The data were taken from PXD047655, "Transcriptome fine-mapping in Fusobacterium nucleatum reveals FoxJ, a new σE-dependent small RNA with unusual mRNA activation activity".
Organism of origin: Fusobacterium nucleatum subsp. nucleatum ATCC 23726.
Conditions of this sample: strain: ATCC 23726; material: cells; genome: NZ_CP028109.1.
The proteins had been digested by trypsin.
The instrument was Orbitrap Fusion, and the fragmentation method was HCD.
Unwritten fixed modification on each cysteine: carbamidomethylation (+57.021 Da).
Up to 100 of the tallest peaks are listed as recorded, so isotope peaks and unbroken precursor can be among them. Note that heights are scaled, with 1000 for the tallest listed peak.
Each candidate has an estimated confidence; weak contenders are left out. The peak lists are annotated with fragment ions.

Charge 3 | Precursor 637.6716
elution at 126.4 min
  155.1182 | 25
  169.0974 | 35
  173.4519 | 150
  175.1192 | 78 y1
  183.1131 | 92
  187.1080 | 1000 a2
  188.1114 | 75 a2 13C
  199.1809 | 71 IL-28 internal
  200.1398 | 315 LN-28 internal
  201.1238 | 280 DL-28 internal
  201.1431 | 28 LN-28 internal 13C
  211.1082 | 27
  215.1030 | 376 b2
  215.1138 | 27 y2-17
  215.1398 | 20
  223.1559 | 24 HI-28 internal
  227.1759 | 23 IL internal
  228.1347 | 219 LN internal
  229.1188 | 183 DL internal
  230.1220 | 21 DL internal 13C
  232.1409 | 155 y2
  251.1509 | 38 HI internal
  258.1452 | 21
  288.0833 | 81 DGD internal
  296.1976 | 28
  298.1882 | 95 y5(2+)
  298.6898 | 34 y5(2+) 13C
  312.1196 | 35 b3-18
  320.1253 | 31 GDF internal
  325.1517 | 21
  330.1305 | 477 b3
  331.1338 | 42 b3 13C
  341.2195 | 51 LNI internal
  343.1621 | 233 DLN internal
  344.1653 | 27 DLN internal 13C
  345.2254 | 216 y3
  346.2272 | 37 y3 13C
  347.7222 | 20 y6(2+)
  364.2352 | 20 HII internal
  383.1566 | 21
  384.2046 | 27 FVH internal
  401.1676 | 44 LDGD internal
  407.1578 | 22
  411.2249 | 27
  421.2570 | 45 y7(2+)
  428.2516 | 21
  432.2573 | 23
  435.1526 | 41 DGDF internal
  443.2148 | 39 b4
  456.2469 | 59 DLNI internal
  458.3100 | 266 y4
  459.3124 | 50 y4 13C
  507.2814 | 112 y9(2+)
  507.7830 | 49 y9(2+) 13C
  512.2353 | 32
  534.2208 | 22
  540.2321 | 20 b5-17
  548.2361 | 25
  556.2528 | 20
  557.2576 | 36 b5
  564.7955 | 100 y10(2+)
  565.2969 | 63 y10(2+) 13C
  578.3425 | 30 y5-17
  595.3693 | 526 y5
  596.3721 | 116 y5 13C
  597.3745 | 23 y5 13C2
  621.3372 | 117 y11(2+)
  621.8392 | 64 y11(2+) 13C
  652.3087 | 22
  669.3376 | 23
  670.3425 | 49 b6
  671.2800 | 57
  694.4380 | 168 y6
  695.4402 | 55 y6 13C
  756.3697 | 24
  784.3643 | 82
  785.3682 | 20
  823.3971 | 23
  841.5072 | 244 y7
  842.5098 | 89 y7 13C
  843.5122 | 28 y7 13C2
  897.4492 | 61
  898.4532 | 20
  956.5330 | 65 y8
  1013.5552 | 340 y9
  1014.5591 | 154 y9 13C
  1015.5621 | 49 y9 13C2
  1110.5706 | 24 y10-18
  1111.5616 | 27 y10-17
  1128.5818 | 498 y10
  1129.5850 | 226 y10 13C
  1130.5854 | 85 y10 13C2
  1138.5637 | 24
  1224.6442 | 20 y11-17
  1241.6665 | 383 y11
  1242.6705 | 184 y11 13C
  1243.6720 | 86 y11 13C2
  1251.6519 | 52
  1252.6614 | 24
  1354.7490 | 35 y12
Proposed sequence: DVDLNILDGDFVHIIGR - firm
Calculated monoisotopic mass: 1909.9898 Da
Organism: Fusobacterium nucleatum
Measured neutral mass: 1909.993 Da
Residues whose order the peaks leave open: D1-V2